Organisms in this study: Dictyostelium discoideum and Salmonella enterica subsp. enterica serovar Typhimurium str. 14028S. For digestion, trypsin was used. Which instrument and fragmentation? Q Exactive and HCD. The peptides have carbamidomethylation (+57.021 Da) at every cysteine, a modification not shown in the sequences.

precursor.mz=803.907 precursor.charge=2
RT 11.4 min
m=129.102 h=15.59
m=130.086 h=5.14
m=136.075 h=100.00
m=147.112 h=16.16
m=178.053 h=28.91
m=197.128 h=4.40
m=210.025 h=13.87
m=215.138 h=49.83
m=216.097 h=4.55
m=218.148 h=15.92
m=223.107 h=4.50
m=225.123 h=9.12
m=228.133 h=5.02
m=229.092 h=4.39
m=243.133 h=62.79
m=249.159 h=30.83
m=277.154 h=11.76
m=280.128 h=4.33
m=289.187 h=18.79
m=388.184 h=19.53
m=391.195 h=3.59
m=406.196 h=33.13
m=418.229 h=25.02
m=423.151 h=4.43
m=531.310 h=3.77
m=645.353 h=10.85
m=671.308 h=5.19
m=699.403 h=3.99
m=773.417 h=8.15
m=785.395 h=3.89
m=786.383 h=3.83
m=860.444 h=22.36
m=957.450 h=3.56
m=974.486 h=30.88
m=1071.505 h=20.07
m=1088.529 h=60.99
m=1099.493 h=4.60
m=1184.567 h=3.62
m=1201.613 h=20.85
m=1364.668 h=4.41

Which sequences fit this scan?
ELYINNSQNIEAAK - 99%

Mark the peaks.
{"129.102": "y1-H2O", "130.086": "y1-NH3", "136.075": "imm. Y", "147.112": "y1", "215.138": "a2", "216.097": "internal SQ", "218.148": "y2", "225.123": "b2-H2O", "228.133": "internal IN", "229.092": "internal NN", "243.133": "b2", "249.159": "internal LY-CO", "277.154": "internal LY", "289.187": "y3", "388.184": "b3-H2O", "391.195": "internal YIN", "406.196": "b3", "418.229": "y4", "531.310": "y5", "645.353": "y6", "773.417": "y7", "860.444": "y8", "957.450": "y9-NH3", "974.486": "y9", "1071.505": "y10-NH3", "1088.529": "y10", "1201.613": "y11", "1364.668": "y12"}

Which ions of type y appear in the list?
y1, y2, y3, y4, y5, y6, y7, y8, y9, y10, y11 and y12.